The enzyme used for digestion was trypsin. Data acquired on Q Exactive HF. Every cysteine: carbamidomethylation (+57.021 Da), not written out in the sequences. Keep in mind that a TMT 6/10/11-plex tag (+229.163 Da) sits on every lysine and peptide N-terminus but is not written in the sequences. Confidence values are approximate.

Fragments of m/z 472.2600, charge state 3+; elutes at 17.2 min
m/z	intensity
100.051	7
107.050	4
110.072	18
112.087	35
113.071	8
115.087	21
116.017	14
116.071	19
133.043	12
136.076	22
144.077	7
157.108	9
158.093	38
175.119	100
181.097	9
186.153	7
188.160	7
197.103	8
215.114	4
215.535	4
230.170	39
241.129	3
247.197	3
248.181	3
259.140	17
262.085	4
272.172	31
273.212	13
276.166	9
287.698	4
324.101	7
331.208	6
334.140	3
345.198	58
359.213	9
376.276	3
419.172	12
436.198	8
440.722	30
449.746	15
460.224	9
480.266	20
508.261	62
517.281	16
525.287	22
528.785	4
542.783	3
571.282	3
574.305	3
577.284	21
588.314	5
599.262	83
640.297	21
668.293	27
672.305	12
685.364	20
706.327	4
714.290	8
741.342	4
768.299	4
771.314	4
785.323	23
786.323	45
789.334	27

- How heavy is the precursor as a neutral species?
  1413.758 Da, which is the difference m/z − 1.00728 multiplied by 3.

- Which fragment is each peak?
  {"112.087": "immonium R-NH3", "157.108": "y1-H2O", "158.093": "y1-NH3", "175.119": "y1", "215.114": "y2-NH3", "230.170": "cleaved tag", "331.208": "y3", "449.746": "y8++", "517.281": "b3", "542.783": "b8++", "571.282": "y5-NH3", "574.305": "b4", "588.314": "y5", "685.364": "y6"}

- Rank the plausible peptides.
  1) TADGRPQEVGR (confidence 99%)

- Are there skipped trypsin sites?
  No site was missed.